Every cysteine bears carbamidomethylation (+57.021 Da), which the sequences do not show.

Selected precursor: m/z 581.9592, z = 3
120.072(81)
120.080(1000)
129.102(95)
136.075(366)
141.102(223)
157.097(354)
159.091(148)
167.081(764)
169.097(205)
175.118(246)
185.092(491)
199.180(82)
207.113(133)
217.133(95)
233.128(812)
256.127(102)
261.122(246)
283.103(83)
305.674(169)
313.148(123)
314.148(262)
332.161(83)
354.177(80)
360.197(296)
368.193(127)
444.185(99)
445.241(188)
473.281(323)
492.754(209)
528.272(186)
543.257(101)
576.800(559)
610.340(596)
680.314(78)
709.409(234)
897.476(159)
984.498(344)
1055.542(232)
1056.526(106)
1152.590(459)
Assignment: PSFPYPASGMVHLANR, 0.99
Chemical formula: C79H118N22O21S
Calculated monoisotopic mass: 1742.8563 Da
Mass error: -0.3 ppm
Fragment annotation: [(120.08, "F immonium"), (136.08, "Y immonium"), (141.10, "PA-CO internal"), (157.10, "a(2)"), (167.08, "b(2)-H2O"), (169.10, "PA internal"), (175.12, "y(1)"), (185.09, "b(2)"), (233.13, "PY-CO internal"), (256.13, "PAS internal"), (261.12, "PY internal"), (305.67, "y(5)²⁺"), (313.15, "PASG internal"), (314.15, "b(3)-H2O"), (332.16, "b(3)"), (360.20, "y(3)"), (473.28, "y(4)"), (492.75, "y(9)²⁺"), (528.27, "y(10)²⁺"), (543.26, "PASGMV internal"), (576.80, "y(11)²⁺"), (610.34, "y(5)"), (709.41, "y(6)"), (897.48, "y(8)"), (984.50, "y(9)"), (1055.54, "y(10)"), (1152.59, "y(11)")]

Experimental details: Digestion: trypsin. Tandem mass spectra were obtained on Q Exactive by means of HCD fragmentation.